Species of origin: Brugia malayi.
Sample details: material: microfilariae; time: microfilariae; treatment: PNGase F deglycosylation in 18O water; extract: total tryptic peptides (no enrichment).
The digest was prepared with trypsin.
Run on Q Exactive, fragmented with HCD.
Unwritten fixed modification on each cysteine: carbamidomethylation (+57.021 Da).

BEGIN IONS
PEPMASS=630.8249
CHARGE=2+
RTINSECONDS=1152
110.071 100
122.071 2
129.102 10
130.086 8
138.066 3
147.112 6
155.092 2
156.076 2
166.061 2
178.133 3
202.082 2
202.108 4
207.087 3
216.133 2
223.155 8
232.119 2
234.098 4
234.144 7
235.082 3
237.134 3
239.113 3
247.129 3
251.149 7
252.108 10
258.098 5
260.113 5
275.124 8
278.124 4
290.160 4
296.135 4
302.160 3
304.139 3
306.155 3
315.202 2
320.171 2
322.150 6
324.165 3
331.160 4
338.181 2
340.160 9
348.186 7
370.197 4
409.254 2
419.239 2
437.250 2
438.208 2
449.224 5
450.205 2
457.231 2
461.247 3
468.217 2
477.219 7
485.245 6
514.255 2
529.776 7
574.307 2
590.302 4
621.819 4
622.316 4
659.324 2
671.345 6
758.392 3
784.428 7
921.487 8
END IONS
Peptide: TTHHISVHNSK
Confidence: 0.99
Modified residues: none
Elemental formula: C53H85N19O17
Monoisotopic mass: 1259.6371 Da
Mass error: -1.5 ppm
Share of listed intensity explained: 81%
Measured neutral mass: 1259.635 Da
Assignments: 147.11 y1 | 234.14 y2 | 348.19 y3 | 485.25 y4 | 671.35 y6 | 784.43 y7 | 921.49 y8 | 461.25 y8++ | 529.78 y9++ | 340.16 b3 | 477.22 b4 | 590.30 b5 | 457.23 b8++ | 514.26 b9++ | 129.10 y1-H2O | 130.09 y1-NH3 | 216.13 y2-H2O | 331.16 y3-NH3 | 468.22 y4-NH3 | 322.15 b3-H2O | 659.32 b6-H2O | 758.39 b7-H2O | 449.22 a4 | 621.82 p-H2O++ | 622.32 p-NH3++ | 202.08 int NS | 223.16 int HI-CO | 237.13 int VH | 239.11 int TH | 247.13 int HH-CO | 251.15 int HI | 252.11 int HN | 275.12 int HH | 306.16 int SVH-H2O | 320.17 int HIS-H2O | 324.17 int SVH | 338.18 int HIS | 437.25 int HISV | 438.21 int SVHN | 110.07 immonium H